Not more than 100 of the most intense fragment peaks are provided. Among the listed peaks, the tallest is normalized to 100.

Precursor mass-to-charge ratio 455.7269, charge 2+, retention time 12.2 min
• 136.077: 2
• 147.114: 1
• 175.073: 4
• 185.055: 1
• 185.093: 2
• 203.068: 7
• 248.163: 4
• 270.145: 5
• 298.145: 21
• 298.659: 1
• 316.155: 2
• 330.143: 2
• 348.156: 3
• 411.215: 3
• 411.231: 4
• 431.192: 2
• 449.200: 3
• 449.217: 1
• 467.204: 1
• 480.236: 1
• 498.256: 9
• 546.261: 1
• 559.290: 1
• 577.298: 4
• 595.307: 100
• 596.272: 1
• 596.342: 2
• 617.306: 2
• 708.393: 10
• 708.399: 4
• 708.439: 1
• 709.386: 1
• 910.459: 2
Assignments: y(1) 147.11, y(2) 248.16, y(3) 411.23, y(4) 498.26, y(5) 595.31, y(6) 708.39, b(2) 203.07, b(3) 316.16, y(4)-18 480.24, y(5)-18 577.30, b(2)-18 185.06, b(3)-18 298.15, a(2) 175.07, parent 910.46, int(PS) 185.09, int(PSY) 348.16, imm. Y 136.08
Peptide: DSLPSYTK
Match confidence: 99%
Formula: C40H63N9O15; Precursor mass error: -5.6 ppm; Intensity explained: 84%; From protein: Hemocyanin (C7M84_018725, A0A3R7P7W3); Residues: 410-417; Protein's organism: Penaeus vannamei

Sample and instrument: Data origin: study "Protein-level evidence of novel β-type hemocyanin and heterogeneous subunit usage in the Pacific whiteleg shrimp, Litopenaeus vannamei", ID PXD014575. The sample was sourced from Penaeus vannamei. Hemolymph hemocyanin dodecamer and hexamer fractions were separated by size-exclusion HPLC, reduced with DTT, alkylated with iodoacetic acid, digested with trypsin and cleaned on Strata-X SPE. Nano C18 LC was run on a TripleTOF 5600 in positive data-dependent acquisition mode. Experimental condition: material: hemolymph. Digestion enzyme: trypsin. Measured on TripleTOF 5600.